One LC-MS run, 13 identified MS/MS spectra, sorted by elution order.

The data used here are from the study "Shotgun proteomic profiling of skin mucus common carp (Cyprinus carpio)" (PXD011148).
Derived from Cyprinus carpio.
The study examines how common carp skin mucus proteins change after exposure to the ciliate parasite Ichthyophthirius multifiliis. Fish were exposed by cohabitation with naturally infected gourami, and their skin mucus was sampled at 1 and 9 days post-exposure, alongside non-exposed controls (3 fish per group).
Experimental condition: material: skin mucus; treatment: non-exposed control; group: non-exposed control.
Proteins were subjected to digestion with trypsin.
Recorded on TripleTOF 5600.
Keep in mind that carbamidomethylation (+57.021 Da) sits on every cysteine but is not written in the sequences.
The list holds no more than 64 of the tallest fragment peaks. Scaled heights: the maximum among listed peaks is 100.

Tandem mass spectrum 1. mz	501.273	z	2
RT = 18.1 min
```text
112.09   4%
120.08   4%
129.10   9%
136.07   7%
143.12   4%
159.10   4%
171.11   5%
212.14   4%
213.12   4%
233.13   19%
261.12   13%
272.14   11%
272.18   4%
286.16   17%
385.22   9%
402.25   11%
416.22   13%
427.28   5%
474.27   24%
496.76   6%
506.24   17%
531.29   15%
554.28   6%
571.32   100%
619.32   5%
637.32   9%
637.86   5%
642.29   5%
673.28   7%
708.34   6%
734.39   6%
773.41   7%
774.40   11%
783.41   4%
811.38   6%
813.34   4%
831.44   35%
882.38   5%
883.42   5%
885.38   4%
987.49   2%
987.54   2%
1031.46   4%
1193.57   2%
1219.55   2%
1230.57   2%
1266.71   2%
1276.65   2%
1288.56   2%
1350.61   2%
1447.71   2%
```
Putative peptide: AVPYPPTTR - almost certain
Intensity explained: 48% | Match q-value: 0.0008
Peak annotations:
112.09	R-NH3 immonium
136.07	Y immonium
143.12	a2
261.12	internal PY
286.16	y5^2+
416.22	y7^2+
474.27	y4
571.32	y5
734.39	y6
831.44	y7

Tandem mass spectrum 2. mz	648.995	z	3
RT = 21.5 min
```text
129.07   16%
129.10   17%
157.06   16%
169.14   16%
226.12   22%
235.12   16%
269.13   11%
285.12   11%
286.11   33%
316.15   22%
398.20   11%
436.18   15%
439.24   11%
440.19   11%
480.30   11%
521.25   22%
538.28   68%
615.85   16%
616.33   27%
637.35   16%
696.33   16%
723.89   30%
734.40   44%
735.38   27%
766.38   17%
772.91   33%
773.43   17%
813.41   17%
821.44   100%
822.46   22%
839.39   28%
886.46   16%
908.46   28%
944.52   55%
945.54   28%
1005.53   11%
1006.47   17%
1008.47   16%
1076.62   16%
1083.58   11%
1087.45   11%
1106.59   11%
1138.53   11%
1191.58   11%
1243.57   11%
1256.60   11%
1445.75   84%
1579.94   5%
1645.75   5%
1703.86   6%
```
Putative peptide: SSEPVSEERPIPVPHER - highly likely
Intensity explained: 41% | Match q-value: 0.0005
Peak annotations:
157.06	b2-H2O
235.12	internal PH
286.11	b3-H2O
316.15	internal VSE
521.25	y4-NH3
538.28	y4
637.35	y5
734.40	y6
772.91	y13^2+
821.44	y14^2+
1445.75	y12

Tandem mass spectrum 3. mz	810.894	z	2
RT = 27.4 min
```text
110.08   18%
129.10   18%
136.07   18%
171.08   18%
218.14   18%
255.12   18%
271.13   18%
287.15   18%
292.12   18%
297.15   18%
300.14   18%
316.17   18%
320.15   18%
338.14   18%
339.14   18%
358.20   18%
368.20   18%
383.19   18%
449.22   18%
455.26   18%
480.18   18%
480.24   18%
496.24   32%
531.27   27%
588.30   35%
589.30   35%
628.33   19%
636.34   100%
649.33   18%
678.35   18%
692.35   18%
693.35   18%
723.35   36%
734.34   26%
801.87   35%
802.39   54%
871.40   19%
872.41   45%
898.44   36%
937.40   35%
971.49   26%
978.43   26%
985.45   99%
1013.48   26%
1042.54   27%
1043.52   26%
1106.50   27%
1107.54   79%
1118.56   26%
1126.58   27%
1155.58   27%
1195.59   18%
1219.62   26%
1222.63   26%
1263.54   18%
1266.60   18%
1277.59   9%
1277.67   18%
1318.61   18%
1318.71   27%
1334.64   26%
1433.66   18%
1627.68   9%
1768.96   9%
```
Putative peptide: NSHRIDFDVAYQR - highly likely
Intensity explained: 27% | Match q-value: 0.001
Peak annotations:
136.07	Y immonium
339.14	b3
449.22	y3-NH3
636.34	y5
723.35	b6
734.34	y6-NH3
802.39	precursor-NH3^2+
898.44	y7
985.45	b8
1013.48	y8
1318.61	b11

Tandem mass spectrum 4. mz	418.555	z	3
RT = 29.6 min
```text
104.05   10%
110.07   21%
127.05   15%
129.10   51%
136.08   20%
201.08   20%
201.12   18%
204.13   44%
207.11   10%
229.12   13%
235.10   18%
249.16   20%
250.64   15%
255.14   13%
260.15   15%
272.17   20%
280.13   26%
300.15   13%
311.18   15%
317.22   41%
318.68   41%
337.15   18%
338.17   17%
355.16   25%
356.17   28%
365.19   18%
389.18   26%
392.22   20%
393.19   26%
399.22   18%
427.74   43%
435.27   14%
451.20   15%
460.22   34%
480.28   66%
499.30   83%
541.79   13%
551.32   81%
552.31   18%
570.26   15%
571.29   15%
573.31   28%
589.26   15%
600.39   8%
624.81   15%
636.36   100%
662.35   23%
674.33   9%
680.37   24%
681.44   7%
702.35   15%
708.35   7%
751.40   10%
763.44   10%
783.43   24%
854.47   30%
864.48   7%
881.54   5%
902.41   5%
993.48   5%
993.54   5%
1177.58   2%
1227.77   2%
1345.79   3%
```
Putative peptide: GNDIAFHLNPR - highly likely
Intensity explained: 31% | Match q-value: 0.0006
Peak annotations:
110.07	H immonium
255.14	y2-NH3
272.17	y2
318.68	y5^2+
356.17	internal AFH
392.22	y6^2+
427.74	y7^2+
499.30	y4
541.79	y9^2+
636.36	y5
783.43	y6
854.47	y7

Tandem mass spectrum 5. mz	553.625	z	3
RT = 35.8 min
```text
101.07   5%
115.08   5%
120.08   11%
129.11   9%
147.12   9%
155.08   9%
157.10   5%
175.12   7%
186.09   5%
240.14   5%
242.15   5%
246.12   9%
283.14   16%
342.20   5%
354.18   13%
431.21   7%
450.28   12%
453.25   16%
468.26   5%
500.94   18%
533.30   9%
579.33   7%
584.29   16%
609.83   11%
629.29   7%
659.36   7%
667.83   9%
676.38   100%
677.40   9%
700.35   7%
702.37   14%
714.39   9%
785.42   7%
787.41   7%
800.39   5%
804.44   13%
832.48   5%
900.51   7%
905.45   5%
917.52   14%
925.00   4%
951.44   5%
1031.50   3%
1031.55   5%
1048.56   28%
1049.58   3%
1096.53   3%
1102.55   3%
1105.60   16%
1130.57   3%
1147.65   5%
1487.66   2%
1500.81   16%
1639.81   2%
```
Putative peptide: ASPGQAVMLQPEKFR - almost certain
Intensity explained: 57% | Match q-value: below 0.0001
Peak annotations:
101.07	Q immonium
175.12	y1
186.09	internal GQ
354.18	internal PGQA
450.28	y3
453.25	internal PGQAV
500.94	y13^3+
579.33	y4
609.83	y10^2+
659.36	y5-NH3
676.38	y5
702.37	y12^2+
785.42	y14-H2O^2+
787.41	y6-NH3
804.44	y6
900.51	y7-NH3
917.52	y7
1031.55	y8-NH3
1048.56	y8
1500.81	y13

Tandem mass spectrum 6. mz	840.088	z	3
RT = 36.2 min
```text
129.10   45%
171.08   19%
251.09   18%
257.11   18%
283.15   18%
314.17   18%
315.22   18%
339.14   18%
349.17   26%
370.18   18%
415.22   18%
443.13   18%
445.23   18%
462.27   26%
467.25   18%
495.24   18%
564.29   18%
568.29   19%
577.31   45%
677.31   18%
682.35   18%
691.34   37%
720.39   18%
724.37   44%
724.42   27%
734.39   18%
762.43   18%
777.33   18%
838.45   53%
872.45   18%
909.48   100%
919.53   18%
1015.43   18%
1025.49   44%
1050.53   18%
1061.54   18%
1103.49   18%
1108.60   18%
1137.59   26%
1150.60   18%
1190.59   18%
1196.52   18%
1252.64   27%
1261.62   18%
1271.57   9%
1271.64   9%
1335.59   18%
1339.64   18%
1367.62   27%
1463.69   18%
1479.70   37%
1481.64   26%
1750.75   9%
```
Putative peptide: TDLKHSNLKGGDDLDANYVLSSR - highly likely
Intensity explained: 31% | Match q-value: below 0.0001
Peak annotations:
462.27	y4
577.31	b5-H2O
682.35	b6
691.34	b13^2+
838.45	y7
909.48	b8
1137.59	y10
1252.64	y11
1367.62	y12
1463.69	y14-H2O

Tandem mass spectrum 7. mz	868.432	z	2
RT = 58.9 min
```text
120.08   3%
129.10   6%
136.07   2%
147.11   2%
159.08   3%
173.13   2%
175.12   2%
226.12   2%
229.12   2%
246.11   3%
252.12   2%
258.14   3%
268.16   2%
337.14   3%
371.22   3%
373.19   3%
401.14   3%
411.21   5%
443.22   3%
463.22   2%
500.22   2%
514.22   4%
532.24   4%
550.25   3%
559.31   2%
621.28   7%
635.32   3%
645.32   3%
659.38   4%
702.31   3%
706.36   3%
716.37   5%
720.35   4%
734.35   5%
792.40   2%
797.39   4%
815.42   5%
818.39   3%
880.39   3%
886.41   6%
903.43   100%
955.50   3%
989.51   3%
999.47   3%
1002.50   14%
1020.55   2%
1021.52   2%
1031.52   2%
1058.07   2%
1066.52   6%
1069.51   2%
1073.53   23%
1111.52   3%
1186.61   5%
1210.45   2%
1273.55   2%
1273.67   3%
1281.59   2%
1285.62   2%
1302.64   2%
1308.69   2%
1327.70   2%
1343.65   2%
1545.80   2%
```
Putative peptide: IDFSSIAVPGTSSGQNR - highly likely
Intensity explained: 58% | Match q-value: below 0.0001
Peak annotations:
120.08	F immonium
175.12	y1
246.11	internal GTS
443.22	y9-H2O^2+
463.22	b4
532.24	b5-H2O
550.25	b5
645.32	b6-H2O
716.37	b7-H2O
815.42	b8-H2O
886.41	y9-NH3
903.43	y9
1002.50	y10
1073.53	y11
1186.61	y12
1273.67	y13
1343.65	y14-NH3

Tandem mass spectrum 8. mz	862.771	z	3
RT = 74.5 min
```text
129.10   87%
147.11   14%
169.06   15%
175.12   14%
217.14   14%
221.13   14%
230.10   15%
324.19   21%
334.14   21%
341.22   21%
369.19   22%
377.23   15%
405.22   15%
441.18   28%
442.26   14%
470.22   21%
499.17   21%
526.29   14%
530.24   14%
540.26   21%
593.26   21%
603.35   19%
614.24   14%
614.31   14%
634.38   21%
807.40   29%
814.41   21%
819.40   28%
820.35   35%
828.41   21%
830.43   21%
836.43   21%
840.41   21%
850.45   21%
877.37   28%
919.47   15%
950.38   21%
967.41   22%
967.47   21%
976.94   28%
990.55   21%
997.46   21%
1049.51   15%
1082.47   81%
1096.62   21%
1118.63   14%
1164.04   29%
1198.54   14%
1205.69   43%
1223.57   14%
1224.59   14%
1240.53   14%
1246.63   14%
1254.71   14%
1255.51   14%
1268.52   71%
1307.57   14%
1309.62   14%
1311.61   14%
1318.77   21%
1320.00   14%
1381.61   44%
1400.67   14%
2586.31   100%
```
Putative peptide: FDEGRNTFDGEISKENLLNFIK - highly likely
Intensity explained: 38% | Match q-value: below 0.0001
Peak annotations:
129.10	y1-H2O
147.11	y1
603.35	y10^2+
634.38	y5
820.35	b7
950.38	b8-NH3
967.41	b8
976.94	b17^2+
990.55	y8
1082.47	b9
1118.63	y9
1164.04	b20^2+
1205.69	y10
1268.52	b11
1318.77	y11
1381.61	b12

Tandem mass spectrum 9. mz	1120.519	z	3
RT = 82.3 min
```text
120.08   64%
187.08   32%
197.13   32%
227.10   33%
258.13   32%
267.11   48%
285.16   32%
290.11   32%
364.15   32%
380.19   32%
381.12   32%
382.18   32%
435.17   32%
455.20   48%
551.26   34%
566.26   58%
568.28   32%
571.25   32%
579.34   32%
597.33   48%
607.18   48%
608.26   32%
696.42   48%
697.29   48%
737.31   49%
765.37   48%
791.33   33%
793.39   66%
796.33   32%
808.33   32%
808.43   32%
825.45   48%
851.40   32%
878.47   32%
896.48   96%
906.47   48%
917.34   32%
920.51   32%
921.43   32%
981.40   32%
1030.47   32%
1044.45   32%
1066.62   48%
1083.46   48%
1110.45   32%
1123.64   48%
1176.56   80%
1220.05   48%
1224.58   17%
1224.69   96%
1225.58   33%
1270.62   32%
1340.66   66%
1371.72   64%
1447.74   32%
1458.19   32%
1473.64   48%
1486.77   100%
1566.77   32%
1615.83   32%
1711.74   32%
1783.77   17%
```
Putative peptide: LNGCYEALSGGSTTEGFEDFTGGIAEVHELAK - highly likely
Intensity explained: 33% | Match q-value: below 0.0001
Peak annotations:
120.08	F immonium
285.16	b3
380.19	internal HEL
381.12	internal GCY
597.33	y5
608.26	b5
737.31	b6
808.33	b7
808.43	y7-NH3
825.45	y7
878.47	y8-H2O
896.48	y8
1176.56	y23^2+
1220.05	y24^2+
1371.72	y13
1458.19	y28^2+
1486.77	y14

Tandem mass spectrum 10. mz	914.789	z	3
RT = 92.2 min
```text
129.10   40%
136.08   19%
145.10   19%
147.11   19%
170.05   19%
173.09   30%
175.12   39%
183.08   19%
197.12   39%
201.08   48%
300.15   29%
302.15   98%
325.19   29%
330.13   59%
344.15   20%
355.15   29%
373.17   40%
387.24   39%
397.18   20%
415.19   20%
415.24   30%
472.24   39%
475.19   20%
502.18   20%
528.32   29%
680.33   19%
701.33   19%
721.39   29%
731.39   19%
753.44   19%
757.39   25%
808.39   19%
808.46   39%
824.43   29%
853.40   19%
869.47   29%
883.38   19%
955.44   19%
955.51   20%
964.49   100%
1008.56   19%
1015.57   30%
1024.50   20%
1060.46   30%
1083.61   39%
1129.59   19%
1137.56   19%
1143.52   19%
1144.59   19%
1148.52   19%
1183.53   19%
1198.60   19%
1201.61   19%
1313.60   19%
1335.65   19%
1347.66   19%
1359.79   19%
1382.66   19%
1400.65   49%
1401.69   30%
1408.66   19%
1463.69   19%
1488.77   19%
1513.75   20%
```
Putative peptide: TAEAVDDIPFGIISDDAGFSKFEVAK - highly likely
Intensity explained: 37% | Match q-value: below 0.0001
Peak annotations:
129.10	y1-H2O
147.11	y1
173.09	b2
302.15	internal PFG
330.13	internal VDD
344.15	internal DDI
373.17	b4
472.24	b5
757.39	y14^2+
808.46	y7
955.51	y8
964.49	y18^2+
1198.60	y11
1313.60	y12
1382.66	y13-H2O
1400.65	y13
1513.75	y14

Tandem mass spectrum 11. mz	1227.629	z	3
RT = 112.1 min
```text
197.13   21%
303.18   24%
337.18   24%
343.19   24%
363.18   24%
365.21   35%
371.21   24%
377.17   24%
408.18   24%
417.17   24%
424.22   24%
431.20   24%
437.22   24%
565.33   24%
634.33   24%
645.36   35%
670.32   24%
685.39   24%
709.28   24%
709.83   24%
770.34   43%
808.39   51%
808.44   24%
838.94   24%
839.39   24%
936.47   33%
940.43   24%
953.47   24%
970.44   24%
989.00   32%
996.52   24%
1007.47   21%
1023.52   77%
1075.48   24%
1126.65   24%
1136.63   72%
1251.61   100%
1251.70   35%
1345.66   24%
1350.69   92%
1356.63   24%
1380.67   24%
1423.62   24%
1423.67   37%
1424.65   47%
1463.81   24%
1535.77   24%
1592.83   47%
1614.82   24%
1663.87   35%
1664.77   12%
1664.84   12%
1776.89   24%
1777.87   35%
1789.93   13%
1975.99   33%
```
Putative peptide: DLPSSLNELHLDSNQIQAIELVDLSQYTQLQR - highly likely
Intensity explained: 28% | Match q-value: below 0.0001
Peak annotations:
645.36	y5
808.44	y6
839.39	b8-NH3
936.47	y7
1023.52	y8
1136.63	y9
1350.69	y11
1463.81	y12
1592.83	y13
1776.89	b16
1975.99	b18

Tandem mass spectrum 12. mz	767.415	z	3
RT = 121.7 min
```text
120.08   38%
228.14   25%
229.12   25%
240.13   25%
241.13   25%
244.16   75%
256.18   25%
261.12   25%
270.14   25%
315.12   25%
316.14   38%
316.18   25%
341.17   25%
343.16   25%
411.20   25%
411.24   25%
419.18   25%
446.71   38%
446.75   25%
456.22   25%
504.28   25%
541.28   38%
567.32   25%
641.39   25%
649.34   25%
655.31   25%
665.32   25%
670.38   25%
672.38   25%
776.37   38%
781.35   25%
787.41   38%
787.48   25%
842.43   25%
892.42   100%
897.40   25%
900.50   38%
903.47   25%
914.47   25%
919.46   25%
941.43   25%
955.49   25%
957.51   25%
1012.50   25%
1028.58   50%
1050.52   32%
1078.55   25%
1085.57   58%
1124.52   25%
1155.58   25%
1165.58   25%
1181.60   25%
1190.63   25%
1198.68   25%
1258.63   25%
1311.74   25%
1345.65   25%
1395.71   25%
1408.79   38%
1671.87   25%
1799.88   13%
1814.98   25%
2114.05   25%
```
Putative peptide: VQADPYFAPIIGQLDSILDPK - almost certain
Intensity explained: 29% | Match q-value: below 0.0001
Peak annotations:
120.08	F immonium
228.14	b2
244.16	y2
672.38	y6
787.41	y7
892.42	b8
900.50	y8
1028.58	y9
1085.57	y10
1198.68	y11
1311.74	y12
1408.79	y13

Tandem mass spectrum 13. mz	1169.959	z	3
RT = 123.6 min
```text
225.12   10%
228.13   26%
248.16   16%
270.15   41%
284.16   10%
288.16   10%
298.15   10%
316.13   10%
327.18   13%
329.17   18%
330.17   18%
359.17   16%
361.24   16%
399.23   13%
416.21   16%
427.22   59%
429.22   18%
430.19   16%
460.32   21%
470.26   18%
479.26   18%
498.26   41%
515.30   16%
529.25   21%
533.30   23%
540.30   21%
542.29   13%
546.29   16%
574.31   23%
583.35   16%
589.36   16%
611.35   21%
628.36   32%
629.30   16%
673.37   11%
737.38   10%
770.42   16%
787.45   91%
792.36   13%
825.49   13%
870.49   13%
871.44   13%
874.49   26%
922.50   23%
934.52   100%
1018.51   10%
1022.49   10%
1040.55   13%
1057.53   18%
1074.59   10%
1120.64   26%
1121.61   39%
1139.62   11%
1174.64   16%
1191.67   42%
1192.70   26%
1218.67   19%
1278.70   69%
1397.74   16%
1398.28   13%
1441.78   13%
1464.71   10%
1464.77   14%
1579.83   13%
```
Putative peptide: VSTLNISGDVAVKLSGFIQNWSASVFPTEVITK - highly likely
Intensity explained: 55% | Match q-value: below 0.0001
Peak annotations:
228.13	internal LN
248.16	y2
270.15	b3-H2O
288.16	b3
330.17	internal TEV
361.24	y3
416.21	internal STLN
427.22	internal PTEV
460.32	y4
498.26	b5-NH3
540.30	internal PTEVI
589.36	y5
611.35	b6-NH3
628.36	b6
673.37	y6-NH3
770.42	y7-NH3
787.45	y7
934.52	y8
1057.53	b11
1120.64	y10
1174.64	y11-NH3
1191.67	y11
1278.70	y12
1464.77	y13